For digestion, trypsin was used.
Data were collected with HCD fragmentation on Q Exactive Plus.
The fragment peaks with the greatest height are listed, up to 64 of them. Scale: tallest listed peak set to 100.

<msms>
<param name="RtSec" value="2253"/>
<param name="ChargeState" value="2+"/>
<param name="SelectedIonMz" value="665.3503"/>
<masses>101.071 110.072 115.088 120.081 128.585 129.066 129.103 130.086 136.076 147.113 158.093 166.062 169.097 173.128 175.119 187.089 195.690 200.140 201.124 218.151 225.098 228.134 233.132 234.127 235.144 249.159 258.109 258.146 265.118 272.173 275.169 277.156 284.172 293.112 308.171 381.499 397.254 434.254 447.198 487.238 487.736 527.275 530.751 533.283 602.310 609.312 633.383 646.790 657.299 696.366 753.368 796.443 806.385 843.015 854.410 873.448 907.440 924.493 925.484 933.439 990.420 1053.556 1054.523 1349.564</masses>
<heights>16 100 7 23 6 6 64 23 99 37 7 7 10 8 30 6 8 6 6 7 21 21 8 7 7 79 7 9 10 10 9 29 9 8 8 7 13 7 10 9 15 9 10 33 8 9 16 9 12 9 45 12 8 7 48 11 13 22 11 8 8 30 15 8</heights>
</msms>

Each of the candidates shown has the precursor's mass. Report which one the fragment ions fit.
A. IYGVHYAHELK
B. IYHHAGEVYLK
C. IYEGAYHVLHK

Option C.

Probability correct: 99%
Assigned peaks:
110.072,immonium H
136.076,immonium Y
249.159,a2
129.103,y1-H2O
147.113,y1
1053.556,y9
277.156,b2
130.086,y1-NH3
924.493,y8
101.071,int(GA-CO)
633.383,y5
397.254,y3
796.443,y6
265.118,int(YE-CO)
284.172,y2
527.275,y9²⁺
293.112,int(YE)
933.439,b8
434.254,y7²⁺
258.109,int(EGA)
129.066,int(GA)